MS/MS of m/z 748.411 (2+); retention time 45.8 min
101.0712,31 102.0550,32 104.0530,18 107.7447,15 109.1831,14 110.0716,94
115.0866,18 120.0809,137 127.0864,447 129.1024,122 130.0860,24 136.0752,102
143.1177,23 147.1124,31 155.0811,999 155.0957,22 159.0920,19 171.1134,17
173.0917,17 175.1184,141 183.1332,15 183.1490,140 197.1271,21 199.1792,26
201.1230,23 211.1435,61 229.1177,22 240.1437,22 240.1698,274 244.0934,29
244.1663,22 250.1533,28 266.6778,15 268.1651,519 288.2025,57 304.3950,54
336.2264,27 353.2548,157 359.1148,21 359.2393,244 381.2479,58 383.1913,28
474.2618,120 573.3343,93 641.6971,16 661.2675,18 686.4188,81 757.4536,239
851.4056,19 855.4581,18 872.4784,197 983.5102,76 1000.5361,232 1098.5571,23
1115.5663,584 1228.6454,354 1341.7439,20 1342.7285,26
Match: GPIIDQDALVDALR
Conf.: 99%
Elemental formula: C65H110N18O22; Calculated monoisotopic mass: 1494.8042 Da; Explained intensity: 83%; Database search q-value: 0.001; Protein match: Phosphoglycerate dehydrogenase (PCOR1329_LOCUS62763, A0ABN9VZZ8); Location: 260-273; Observed mass: 1494.807 Da; Order not shown by the fragments: G1-P2
Identified fragments: y1 = 175.1184; y2 = 288.2025; y3 = 359.2393; y4 = 474.2618; y5 = 573.3343; y6 = 686.4188; y7 = 757.4536; y8 = 872.4784; y9 = 1000.5361; y10 = 1115.5663; y11 = 1228.6454; y12 = 1341.7439; b2 = 155.0811; b3 = 268.1651; b4 = 381.2479; y8-NH3 = 855.4581; y9-NH3 = 983.5102; b3-H2O = 250.1533; a2 = 127.0864; a3 = 240.1698; a4 = 353.2548; int. PI-CO = 183.1490; int. ID-CO = 201.1230; int. PI = 211.1435; int. ID = 229.1177; int. DQ = 244.0934; immonium Q = 101.0712

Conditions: Biological source: Prorocentrum donghaiense. The sample: material: cells (field phytoplankton); setting: coastal sea, dinoflagellate bloom area; extract: tryptic peptides, high-pH reversed-phase fraction. Peptides were generated by digestion with trypsin. Fragmentation: HCD; instrument: Q Exactive HF.